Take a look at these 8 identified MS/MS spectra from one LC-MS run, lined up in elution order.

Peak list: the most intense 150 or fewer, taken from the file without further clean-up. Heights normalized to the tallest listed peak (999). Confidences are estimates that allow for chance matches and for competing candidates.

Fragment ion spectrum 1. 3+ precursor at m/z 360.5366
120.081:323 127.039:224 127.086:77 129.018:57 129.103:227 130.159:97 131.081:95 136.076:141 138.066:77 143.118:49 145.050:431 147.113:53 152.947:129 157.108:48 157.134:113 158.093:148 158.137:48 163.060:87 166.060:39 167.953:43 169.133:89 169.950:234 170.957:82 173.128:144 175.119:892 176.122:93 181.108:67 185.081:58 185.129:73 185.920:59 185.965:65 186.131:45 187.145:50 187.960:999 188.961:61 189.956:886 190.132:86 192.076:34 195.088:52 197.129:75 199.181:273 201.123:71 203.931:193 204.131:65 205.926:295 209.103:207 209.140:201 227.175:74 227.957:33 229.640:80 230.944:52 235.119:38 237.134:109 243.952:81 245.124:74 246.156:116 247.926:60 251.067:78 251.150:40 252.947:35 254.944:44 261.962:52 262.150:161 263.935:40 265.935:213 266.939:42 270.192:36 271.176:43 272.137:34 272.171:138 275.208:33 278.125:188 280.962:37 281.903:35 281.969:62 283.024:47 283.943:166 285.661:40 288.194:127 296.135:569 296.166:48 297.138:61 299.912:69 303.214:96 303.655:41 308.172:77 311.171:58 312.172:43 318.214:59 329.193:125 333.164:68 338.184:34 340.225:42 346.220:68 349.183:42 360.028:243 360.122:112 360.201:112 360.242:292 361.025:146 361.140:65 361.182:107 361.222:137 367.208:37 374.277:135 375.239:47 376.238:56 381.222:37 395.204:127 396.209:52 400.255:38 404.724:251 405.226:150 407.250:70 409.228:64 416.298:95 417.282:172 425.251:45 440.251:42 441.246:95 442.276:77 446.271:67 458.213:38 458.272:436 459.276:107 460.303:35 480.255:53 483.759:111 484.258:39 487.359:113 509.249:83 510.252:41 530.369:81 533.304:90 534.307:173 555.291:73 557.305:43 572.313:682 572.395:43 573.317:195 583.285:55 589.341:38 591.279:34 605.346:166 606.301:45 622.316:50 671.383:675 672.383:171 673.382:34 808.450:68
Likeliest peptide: ISAHVNPVSR (0.99)
Formula: C46H78N16O14
Theoretical neutral mass: 1078.5883 Da
Matched intensity: 32%
Neutral mass: 1078.588 Da
Stretches of unproven order: P7-V8
Labelled peaks: 157.11 is y1-18, 158.09 is y1-17, 173.13 is a2, 175.12 is y1, 176.12 is y1 M+1, 201.12 is b2, 229.64 is y4^2, 245.12 is y2-17, 262.15 is y2, 278.13 is SAH-18 internal, 296.14 is SAH internal, 297.14 is SAH internal M+1, 308.17 is AHV internal, 311.17 is VNP internal, 395.20 is SAHV internal, 396.21 is SAHV internal M+1, 404.72 is y7^2, 405.23 is y7^2 M+1, 441.25 is y4-17, 458.27 is y4, 459.28 is y4 M+1, 483.76 is y9^2, 484.26 is y9^2 M+1, 555.29 is y5-17, 572.31 is y5, 573.32 is y5 M+1, 671.38 is y6, 672.38 is y6 M+1, 673.38 is y6 M+2

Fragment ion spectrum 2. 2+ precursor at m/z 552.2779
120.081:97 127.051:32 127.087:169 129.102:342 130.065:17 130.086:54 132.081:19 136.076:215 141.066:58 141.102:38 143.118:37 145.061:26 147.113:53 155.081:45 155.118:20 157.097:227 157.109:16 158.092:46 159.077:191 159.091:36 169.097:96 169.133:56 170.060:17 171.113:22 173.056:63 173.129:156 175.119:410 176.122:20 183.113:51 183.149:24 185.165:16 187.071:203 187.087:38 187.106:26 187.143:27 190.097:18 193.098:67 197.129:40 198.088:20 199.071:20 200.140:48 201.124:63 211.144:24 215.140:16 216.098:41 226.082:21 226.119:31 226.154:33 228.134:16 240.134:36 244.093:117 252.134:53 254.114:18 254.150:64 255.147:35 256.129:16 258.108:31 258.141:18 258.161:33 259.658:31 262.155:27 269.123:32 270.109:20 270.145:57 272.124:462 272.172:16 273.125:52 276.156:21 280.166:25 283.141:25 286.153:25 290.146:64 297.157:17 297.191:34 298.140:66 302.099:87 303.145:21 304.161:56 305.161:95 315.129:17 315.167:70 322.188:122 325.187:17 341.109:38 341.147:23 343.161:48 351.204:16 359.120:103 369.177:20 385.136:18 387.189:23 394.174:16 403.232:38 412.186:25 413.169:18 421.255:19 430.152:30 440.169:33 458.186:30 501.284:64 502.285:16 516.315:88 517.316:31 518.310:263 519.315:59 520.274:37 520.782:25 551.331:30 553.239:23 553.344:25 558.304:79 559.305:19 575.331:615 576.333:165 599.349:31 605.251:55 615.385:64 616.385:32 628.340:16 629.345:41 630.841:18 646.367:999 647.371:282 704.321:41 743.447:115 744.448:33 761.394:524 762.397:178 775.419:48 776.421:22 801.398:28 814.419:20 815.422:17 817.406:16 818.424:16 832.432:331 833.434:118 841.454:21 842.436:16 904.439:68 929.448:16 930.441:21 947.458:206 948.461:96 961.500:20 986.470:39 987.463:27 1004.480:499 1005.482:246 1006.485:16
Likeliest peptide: VGDADAGPVFR (0.99)
Formula: C48H74N14O16
Theoretical neutral mass: 1102.5407 Da
Matched intensity: 71%
Neutral mass: 1102.541 Da
Stretches of unproven order: none
Labelled peaks: 120.08 is imm F, 127.09 is GP-28 internal, 129.10 is a2, 145.06 is GD-28 internal, 155.08 is GP internal, 157.10 is b2, 157.11 is y1-18, 158.09 is y1-17, 159.08 is DA-28 internal, 169.13 is PV-28 internal, 173.06 is GD internal, 175.12 is y1, 176.12 is y1 M+1, 187.07 is DA internal, 197.13 is PV internal, 226.12 is AGP internal, 244.09 is GDA internal, 254.11 is b3-18, 254.15 is GPV internal, 258.11 is ADA internal, 272.12 is b3, 273.13 is b3 M+1, 302.10 is DAD internal, 305.16 is y2-17, 315.13 is ADAG internal, 315.17 is a4, 322.19 is y2, 325.19 is AGPV internal, 341.15 is DAGP internal, 343.16 is b4, 359.12 is GDAD internal, 421.26 is y3, 458.19 is b5, 501.28 is y4-17, 502.29 is y4-17 M+1, 518.31 is y4, 519.32 is y4 M+1, 558.30 is y5-17, 559.31 is y5-17 M+1, 575.33 is y5, 576.33 is y5 M+1, 629.35 is y6-17, 646.37 is y6, 647.37 is y6 M+1, 761.39 is y7, 762.40 is y7 M+1, 814.42 is y8-18, 815.42 is y8-18 M+1, 832.43 is y8, 833.43 is y8 M+1, 947.46 is y9, 948.46 is y9 M+1, 986.47 is y10-18, 1004.48 is y10, 1005.48 is y10 M+1, 1006.49 is y10 M+2

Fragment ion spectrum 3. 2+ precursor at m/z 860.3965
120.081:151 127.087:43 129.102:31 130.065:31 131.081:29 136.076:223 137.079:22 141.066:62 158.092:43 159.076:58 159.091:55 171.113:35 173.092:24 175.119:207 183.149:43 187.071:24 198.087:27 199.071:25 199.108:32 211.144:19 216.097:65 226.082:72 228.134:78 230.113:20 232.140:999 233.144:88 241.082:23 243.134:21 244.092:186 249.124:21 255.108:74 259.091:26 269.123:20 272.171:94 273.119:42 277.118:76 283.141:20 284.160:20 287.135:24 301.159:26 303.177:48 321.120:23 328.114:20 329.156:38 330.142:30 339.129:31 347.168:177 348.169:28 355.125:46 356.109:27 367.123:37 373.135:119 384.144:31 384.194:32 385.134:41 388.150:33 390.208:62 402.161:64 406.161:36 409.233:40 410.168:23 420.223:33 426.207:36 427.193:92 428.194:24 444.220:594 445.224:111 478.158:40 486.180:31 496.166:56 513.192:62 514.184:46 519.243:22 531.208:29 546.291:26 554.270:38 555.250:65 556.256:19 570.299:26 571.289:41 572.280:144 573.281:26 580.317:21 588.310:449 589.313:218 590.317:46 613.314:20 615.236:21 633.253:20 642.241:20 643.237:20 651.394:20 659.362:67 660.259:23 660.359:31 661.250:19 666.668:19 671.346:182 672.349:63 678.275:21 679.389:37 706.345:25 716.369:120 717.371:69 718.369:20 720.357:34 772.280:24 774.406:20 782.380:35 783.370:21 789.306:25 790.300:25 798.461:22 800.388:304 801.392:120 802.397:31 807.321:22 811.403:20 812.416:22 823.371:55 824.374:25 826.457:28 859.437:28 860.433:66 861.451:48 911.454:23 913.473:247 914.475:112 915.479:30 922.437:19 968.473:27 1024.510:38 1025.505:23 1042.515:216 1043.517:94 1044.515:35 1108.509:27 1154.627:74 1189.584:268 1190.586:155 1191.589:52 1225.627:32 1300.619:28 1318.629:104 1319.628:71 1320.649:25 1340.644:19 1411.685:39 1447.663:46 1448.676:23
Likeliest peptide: GTNEEFEIEVQPDGR (0.99)
Formula: C72H110N20O29
Theoretical neutral mass: 1718.7748 Da
Matched intensity: 66%
Neutral mass: 1718.778 Da
Stretches of unproven order: G1-T2
Labelled peaks: 120.08 is imm F, 131.08 is a2, 141.07 is b2-18, 158.09 is y1-17, 159.08 is b2, 175.12 is y1, 198.09 is TN-18 internal, 216.10 is TN internal, 226.08 is NE-18 internal, 228.13 is VQ internal, 232.14 is y2, 233.14 is y2 M+1, 241.08 is EE-18 internal, 243.13 is EI internal, 244.09 is NE internal, 249.12 is EF-28 internal, 255.11 is b3-18, 259.09 is EE internal, 273.12 is b3, 277.12 is EF internal, 329.16 is y3-18, 330.14 is y3-17, 347.17 is y3, 348.17 is y3 M+1, 355.13 is NEE-18 internal, 373.14 is NEE internal, 385.13 is b4-17, 388.15 is EEF-18 internal, 402.16 is b4, 406.16 is EEF internal, 426.21 is y4-18, 427.19 is y4-17, 428.19 is y4-17 M+1, 444.22 is y4, 445.22 is y4 M+1, 513.19 is b5-18, 519.24 is EFEI internal, 531.21 is b5, 554.27 is y5-18, 555.25 is y5-17, 556.26 is y5-17 M+1, 572.28 is y5, 573.28 is y5 M+1, 660.26 is b6-18, 661.25 is b6-17, 671.35 is y6, 672.35 is y6 M+1, 678.28 is b6, 782.38 is y7-18, 783.37 is y7-17, 789.31 is b7-18, 800.39 is y7, 801.39 is y7 M+1, 802.40 is y7 M+2, 807.32 is b7, 823.37 is y14-17^2, 913.47 is y8, 914.48 is y8 M+1, 915.48 is y8 M+2, 1024.51 is y9-18, 1025.51 is y9-18 M+1, 1042.52 is y9, 1043.52 is y9 M+1, 1044.52 is y9 M+2, 1189.58 is y10, 1190.59 is y10 M+1, 1191.59 is y10 M+2, 1300.62 is y11-18, 1318.63 is y11, 1319.63 is y11 M+1, 1447.66 is y12, 1448.68 is y12 M+1

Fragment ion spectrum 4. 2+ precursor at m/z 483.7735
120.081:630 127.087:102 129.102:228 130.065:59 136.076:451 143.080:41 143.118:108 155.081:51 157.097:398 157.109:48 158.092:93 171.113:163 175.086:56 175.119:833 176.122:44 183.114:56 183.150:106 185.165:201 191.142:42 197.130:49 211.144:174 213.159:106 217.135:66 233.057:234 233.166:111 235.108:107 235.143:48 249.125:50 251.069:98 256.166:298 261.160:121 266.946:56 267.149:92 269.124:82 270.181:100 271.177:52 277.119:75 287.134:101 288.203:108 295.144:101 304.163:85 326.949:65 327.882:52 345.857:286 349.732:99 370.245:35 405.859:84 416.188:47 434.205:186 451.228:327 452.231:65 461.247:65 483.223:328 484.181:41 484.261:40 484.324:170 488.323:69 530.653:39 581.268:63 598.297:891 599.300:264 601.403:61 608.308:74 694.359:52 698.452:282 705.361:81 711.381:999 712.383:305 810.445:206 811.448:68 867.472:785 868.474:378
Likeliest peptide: VGVLFFER (0.99)
Formula: C47H71N11O11
Theoretical neutral mass: 965.5335 Da
Matched intensity: 66%
Neutral mass: 965.532 Da
Stretches of unproven order: none
Labelled peaks: 120.08 is imm F, 129.10 is a2, 157.10 is b2, 157.11 is y1-18, 158.09 is y1-17, 175.12 is y1, 176.12 is y1 M+1, 185.17 is VL-28 internal, 213.16 is VL internal, 233.17 is LF-28 internal, 249.13 is FE-28 internal, 256.17 is b3, 261.16 is LF internal, 267.15 is FF-28 internal, 270.18 is GVL internal, 277.12 is FE internal, 287.13 is y2-17, 295.14 is FF internal, 304.16 is y2, 434.21 is y3-17, 451.23 is y3, 452.23 is y3 M+1, 581.27 is y4-17, 598.30 is y4, 599.30 is y4 M+1, 694.36 is y5-17, 711.38 is y5, 712.38 is y5 M+1, 810.45 is y6, 811.45 is y6 M+1, 867.47 is y7, 868.47 is y7 M+1

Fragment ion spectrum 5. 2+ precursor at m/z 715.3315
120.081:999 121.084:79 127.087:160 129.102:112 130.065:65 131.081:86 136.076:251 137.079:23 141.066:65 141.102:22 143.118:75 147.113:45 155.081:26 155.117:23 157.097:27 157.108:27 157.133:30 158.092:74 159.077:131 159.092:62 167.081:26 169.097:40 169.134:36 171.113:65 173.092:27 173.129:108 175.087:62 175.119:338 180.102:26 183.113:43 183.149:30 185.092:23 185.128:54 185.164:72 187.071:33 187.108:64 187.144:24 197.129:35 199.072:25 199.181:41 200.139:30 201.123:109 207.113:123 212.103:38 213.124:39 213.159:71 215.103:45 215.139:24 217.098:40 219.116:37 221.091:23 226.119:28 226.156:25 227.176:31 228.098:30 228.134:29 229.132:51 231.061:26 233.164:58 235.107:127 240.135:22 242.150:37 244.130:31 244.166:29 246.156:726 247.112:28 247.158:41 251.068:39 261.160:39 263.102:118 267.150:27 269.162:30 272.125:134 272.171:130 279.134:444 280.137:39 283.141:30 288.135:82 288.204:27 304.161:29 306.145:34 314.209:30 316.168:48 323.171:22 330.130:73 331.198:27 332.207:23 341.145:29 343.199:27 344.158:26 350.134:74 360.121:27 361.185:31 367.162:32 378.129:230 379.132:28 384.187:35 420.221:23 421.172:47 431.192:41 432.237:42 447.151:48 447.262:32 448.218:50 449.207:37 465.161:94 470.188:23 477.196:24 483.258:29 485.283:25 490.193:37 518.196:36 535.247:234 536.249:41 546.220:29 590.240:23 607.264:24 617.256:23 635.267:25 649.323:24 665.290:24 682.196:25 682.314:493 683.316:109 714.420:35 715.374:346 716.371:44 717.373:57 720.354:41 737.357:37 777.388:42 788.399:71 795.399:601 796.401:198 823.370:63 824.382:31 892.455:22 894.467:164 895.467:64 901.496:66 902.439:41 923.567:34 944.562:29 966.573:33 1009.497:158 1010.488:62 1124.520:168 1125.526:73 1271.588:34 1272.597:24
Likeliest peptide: ASFDDVLFSSDAR (0.99)
Formula: C62H92N16O23
Theoretical neutral mass: 1428.6521 Da
Matched intensity: 58%
Neutral mass: 1428.648 Da
Stretches of unproven order: A1-S2
Labelled peaks: 120.08 is imm F, 121.08 is imm F M+1, 131.08 is a2, 141.07 is b2-18, 157.11 is y1-18, 158.09 is y1-17, 159.08 is b2, 175.12 is y1, 185.16 is VL-28 internal, 187.07 is DA internal, 187.11 is DV-28 internal, 207.11 is SF-28 internal, 213.16 is VL internal, 215.10 is DV internal, 217.10 is SF-18 internal, 229.13 is y2-17, 231.06 is DD internal, 233.16 is LF-28 internal, 235.11 is SF internal, 246.16 is y2, 247.16 is y2 M+1, 261.16 is LF internal, 263.10 is FD internal, 288.14 is b3-18, 306.15 is b3, 330.13 is DDV internal, 344.16 is y3-17, 350.13 is SFD internal, 361.19 is y3, 378.13 is FDD internal, 379.13 is FDD internal M+1, 421.17 is b4, 431.19 is y4-17, 447.26 is VLFS internal, 448.22 is y4, 465.16 is SFDD internal, 477.20 is FDDV internal, 535.25 is y5, 536.25 is y5 M+1, 617.26 is b6-18, 635.27 is b6, 665.29 is y6-17, 682.31 is y6, 683.32 is y6 M+1, 777.39 is y7-18, 795.40 is y7, 796.40 is y7 M+1, 894.47 is y8, 895.47 is y8 M+1, 1009.50 is y9, 1124.52 is y10, 1125.53 is y10 M+1, 1271.59 is y11, 1272.60 is y11 M+1

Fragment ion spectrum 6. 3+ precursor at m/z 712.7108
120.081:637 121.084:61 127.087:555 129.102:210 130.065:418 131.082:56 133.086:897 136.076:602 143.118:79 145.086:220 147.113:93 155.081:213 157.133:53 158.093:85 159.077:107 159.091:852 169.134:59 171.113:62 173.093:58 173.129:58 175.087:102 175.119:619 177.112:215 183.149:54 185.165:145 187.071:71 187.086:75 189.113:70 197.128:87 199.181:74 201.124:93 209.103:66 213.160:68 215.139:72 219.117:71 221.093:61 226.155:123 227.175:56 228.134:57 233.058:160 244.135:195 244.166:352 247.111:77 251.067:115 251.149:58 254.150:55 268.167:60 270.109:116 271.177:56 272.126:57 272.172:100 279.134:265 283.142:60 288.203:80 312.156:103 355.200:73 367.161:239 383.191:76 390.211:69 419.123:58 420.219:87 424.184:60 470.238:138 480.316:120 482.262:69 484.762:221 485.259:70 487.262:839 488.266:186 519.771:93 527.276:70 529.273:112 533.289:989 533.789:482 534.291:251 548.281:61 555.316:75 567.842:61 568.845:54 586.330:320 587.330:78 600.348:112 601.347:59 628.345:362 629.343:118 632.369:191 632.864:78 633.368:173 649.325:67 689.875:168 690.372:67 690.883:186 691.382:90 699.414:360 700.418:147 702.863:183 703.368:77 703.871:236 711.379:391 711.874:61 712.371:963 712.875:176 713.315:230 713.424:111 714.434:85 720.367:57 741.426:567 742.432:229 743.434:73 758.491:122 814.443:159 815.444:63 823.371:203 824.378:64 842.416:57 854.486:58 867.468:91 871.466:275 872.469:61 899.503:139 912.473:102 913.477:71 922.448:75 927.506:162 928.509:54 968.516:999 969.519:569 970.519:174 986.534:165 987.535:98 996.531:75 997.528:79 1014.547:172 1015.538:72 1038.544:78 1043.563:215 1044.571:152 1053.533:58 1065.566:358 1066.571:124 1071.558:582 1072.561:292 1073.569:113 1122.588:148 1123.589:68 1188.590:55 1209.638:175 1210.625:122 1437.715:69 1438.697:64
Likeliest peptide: SRDGLVLWSGPPGDIVPTNR (0.99)
Formula: C94H150N28O29
Theoretical neutral mass: 2135.1124 Da
Matched intensity: 54%
Neutral mass: 2135.111 Da
Stretches of unproven order: S1-L5
Labelled peaks: 127.09 is GP-28 internal, 143.12 is GL-28 internal, 145.09 is y2^2, 155.08 is GP internal, 158.09 is y1-17, 159.09 is imm W, 169.13 is VP-28 internal, 171.11 is GL internal, 175.12 is y1, 185.17 is LV-28 internal, 197.13 is VP internal, 213.16 is LV internal, 244.14 is y4^2, 270.11 is PGD internal, 367.16 is PPGD internal, 383.19 is PGDI internal, 390.21 is y3, 470.24 is y4-17, 482.26 is PGDIV internal, 484.76 is y9^2, 485.26 is y9^2 M+1, 487.26 is y4, 488.27 is y4 M+1, 527.28 is b10-18^2, 529.27 is b5, 533.29 is y10^2, 533.79 is y10^2 M+1, 534.29 is y10^2 M+2, 586.33 is y5, 587.33 is y5 M+1, 600.35 is a6, 601.35 is a6 M+1, 628.35 is b6, 629.34 is b6 M+1, 699.41 is y6, 700.42 is y6 M+1, 741.43 is b7, 742.43 is b7 M+1, 743.43 is b7 M+2, 814.44 is y7, 815.44 is y7 M+1, 871.47 is y8, 872.47 is y8 M+1, 927.51 is b8, 928.51 is b8 M+1, 968.52 is y9, 969.52 is y9 M+1, 970.52 is y9 M+2, 996.53 is b9-18, 997.53 is b9-18 M+1, 1014.55 is b9, 1043.56 is a10, 1044.57 is a10 M+1, 1065.57 is y10, 1066.57 is y10 M+1, 1071.56 is b10, 1072.56 is b10 M+1, 1073.57 is b10 M+2, 1122.59 is y11, 1123.59 is y11 M+1, 1437.72 is b14

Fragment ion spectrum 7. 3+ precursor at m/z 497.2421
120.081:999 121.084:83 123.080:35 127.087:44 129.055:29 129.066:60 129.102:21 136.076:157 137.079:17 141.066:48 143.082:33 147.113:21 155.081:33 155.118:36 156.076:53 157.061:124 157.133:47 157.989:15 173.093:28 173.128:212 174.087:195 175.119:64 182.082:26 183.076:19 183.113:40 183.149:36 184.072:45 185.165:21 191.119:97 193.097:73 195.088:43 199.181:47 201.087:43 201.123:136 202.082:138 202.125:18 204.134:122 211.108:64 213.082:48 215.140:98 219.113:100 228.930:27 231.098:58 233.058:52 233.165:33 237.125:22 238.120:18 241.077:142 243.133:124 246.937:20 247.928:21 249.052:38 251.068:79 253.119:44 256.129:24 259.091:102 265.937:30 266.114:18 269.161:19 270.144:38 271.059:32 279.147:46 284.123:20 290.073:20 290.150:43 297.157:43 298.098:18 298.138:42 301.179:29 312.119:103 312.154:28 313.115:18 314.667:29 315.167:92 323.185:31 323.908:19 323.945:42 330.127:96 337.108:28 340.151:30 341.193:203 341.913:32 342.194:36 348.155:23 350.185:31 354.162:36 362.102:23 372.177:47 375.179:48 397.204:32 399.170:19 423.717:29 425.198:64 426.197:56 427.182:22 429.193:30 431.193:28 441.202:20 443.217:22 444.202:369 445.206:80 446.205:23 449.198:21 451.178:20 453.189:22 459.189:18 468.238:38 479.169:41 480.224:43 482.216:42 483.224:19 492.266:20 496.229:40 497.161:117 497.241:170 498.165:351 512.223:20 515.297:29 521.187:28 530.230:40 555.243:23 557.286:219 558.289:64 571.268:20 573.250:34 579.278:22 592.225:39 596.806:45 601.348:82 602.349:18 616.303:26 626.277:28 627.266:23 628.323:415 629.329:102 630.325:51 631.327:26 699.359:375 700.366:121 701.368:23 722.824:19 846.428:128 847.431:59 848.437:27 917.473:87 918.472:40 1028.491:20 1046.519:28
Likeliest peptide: NSLEEAFAAICHGK (0.90)
Neutral mass: 1488.704 Da
Labelled peaks: 120.08 is imm F, 121.08 is imm F M+1, 129.10 is y1-18, 143.08 is AA internal, 147.11 is y1, 173.09 is EA-28 internal, 173.13 is SL-28 internal, 174.09 is a2, 183.08 is EA-18 internal, 183.11 is SL-18 internal, 184.07 is b2-18, 191.12 is AF-28 internal, 195.09 is HG internal, 201.09 is EA internal, 201.12 is SL internal, 202.08 is b2, 202.13 is SL internal M+1, 204.13 is y2, 213.08 is CH-28 internal, 215.14 is LE-28 internal, 219.11 is AF internal, 231.10 is EE-28 internal, 241.08 is CH internal, 243.13 is LE internal, 259.09 is EE internal, 279.15 is y5^2, 290.15 is AFA internal, 297.16 is b3-18, 298.10 is CHG internal, 298.14 is b3-17, 312.12 is EEA-18 internal, 314.67 is y6^2, 315.17 is b3, 323.19 is y3-18, 330.13 is EEA internal, 341.19 is y3, 342.19 is y3 M+1, 348.16 is EAF internal, 350.19 is y7^2, 354.16 is ICH internal, 372.18 is LEE internal, 423.72 is y8^2, 425.20 is AICH internal, 427.18 is b4-17, 497.24 is precursor^3, 555.24 is b5-18, 557.29 is y5, 558.29 is y5 M+1, 573.25 is b5, 579.28 is y11-18^2, 626.28 is b6-18, 627.27 is b6-17, 628.32 is y6, 629.33 is y6 M+1, 699.36 is y7, 700.37 is y7 M+1, 701.37 is y7 M+2, 846.43 is y8, 847.43 is y8 M+1, 848.44 is y8 M+2, 917.47 is y9, 918.47 is y9 M+1, 1046.52 is b10

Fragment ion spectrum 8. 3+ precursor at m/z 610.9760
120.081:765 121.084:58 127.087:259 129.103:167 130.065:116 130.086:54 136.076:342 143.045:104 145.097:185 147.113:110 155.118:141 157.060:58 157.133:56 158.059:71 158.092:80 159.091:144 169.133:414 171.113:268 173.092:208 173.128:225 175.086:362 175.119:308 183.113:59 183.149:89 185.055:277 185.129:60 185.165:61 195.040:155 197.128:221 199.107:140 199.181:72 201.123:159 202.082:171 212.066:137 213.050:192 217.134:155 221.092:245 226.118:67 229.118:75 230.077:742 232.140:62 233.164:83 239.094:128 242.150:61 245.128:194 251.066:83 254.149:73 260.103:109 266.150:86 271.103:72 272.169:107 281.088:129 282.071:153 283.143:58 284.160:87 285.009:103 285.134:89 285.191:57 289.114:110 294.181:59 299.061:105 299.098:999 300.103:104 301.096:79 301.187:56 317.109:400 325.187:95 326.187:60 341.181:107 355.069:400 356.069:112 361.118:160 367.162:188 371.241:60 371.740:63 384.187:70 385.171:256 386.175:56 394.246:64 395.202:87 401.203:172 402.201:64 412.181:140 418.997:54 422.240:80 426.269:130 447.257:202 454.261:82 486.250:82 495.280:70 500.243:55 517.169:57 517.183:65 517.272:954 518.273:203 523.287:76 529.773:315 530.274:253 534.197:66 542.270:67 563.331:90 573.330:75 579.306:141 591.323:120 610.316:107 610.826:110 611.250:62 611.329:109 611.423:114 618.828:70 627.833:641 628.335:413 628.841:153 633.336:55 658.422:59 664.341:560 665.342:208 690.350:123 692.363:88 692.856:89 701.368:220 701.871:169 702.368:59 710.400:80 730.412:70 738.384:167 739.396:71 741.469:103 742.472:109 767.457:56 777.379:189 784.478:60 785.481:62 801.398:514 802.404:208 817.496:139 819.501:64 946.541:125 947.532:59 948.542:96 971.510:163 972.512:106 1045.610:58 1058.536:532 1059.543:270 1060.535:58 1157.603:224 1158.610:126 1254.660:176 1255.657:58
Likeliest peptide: DNSIFPVSGLHFPTSGR (0.99)
Formula: C82H123N23O25
Theoretical neutral mass: 1829.9060 Da
Matched intensity: 58%
Neutral mass: 1829.906 Da
Stretches of unproven order: D1-N2, G9-L10, P13-S15
Labelled peaks: 120.08 is imm F, 121.08 is imm F M+1, 158.09 is y1-17, 169.13 is PV-28 internal, 171.11 is GL internal, 173.13 is SI-28 internal, 175.12 is y1, 183.11 is SI-18 internal, 197.13 is PV internal, 199.11 is PT internal, 201.12 is SI internal, 202.08 is a2, 212.07 is b2-18, 213.05 is b2-17, 217.13 is FP-28 internal, 230.08 is b2, 232.14 is y2, 245.13 is FP internal, 266.15 is PVS-18 internal, 284.16 is PVS internal, 285.13 is HF internal, 289.11 is a3, 299.10 is b3-18, 300.10 is b3-18 M+1, 317.11 is b3, 341.18 is PVSG internal, 395.20 is SGLH internal, 401.20 is y7^2, 412.18 is b4-18, 500.24 is y5-17, 517.27 is y5, 518.27 is y5 M+1, 529.77 is y10^2, 530.27 is y10^2 M+1, 579.31 is y11^2, 591.32 is PVSGLH internal, 618.83 is y12-18^2, 627.83 is y12^2, 628.34 is y12^2 M+1, 628.84 is y12^2 M+2, 664.34 is y6, 665.34 is y6 M+1, 692.36 is y13-18^2, 692.86 is y13-17^2, 701.37 is y13^2, 701.87 is y13^2 M+1, 702.37 is y13^2 M+2, 801.40 is y7, 802.40 is y7 M+1, 971.51 is y9, 972.51 is y9 M+1, 1058.54 is y10, 1059.54 is y10 M+1, 1157.60 is y11, 1158.61 is y11 M+1, 1254.66 is y12, 1255.66 is y12 M+1

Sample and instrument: Cleavage enzyme: trypsin.